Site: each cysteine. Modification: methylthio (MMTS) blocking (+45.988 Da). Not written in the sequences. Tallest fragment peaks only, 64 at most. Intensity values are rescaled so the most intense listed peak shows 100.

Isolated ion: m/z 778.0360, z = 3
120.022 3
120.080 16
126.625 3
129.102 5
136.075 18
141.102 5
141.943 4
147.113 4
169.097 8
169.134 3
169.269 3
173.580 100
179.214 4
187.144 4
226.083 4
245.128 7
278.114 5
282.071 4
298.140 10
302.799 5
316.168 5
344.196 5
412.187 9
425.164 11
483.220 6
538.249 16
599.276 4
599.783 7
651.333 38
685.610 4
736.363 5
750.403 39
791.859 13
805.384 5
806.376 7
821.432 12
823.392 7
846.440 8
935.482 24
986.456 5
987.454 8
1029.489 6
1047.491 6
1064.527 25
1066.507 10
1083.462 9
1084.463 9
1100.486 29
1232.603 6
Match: FPVFNMSYNPAENAVLLCTR [high]
Formula: C104H158N26O29S3
Monoisotopic mass: 2331.0850 Da
Share of listed intensity explained: 59%
Bonds covered: 13 of 19
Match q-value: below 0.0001
Order not shown by the fragments: F1-P2, F4-M6, P10-A11, C18-R20
Ions assigned: 750.403 -> y_6, 651.333 -> y_5, 1100.486 -> b_9, 1064.527 -> y_9, 935.482 -> y_8, 136.075 -> imm. Y, 120.080 -> imm. F, 538.249 -> y_4, 821.432 -> y_7, 425.164 -> y_3, 298.140 -> internal PAE, 1084.463 -> b_9-NH3 isotope, 1083.462 -> b_9-NH3, 169.097 -> internal PA, 245.128 -> b_2, 823.392 -> b_7, 483.220 -> internal PAENA, 1232.603 -> y_11, 1047.491 -> y_9-NH3, 278.114 -> internal YN, 805.384 -> b_7-H2O, 736.363 -> b_6, 344.196 -> b_3, 141.102 -> internal PA-CO, 986.456 -> b_8

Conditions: Sample from Mus musculus. The sample: material: lacrimal gland; strain: BALB/c; health: healthy control; time: 38 weeks of age; extract: urea lysate, S-Trap tryptic digest. Digested with trypsin. Which instrument and fragmentation? Orbitrap Fusion ETD and HCD.